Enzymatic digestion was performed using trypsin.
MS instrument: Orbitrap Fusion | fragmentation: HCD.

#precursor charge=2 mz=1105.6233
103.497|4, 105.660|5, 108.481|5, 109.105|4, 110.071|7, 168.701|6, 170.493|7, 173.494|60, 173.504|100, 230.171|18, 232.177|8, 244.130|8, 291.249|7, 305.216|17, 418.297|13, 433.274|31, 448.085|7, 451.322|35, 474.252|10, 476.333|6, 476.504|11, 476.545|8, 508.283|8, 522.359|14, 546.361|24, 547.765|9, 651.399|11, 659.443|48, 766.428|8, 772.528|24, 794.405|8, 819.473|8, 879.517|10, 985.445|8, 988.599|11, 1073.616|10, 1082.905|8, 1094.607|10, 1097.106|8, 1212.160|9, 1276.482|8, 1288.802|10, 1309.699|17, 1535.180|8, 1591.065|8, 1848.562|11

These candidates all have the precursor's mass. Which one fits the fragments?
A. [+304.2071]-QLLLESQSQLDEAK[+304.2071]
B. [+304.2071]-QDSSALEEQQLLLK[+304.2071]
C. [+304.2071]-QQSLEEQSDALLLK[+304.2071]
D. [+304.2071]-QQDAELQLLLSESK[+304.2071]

Candidate A. b and y ions matched: 12 for A, 2 for B, 2 for C and 2 for D.

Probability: 90%
Fragment assignments:
305.216 → whole tag
433.274 → b1
451.322 → y1
522.359 → y2
546.361 → b2
651.399 → y3
659.443 → b3
766.428 → y4
772.528 → b4
879.517 → y5
988.599 → b6
1094.607 → y7
1309.699 → y9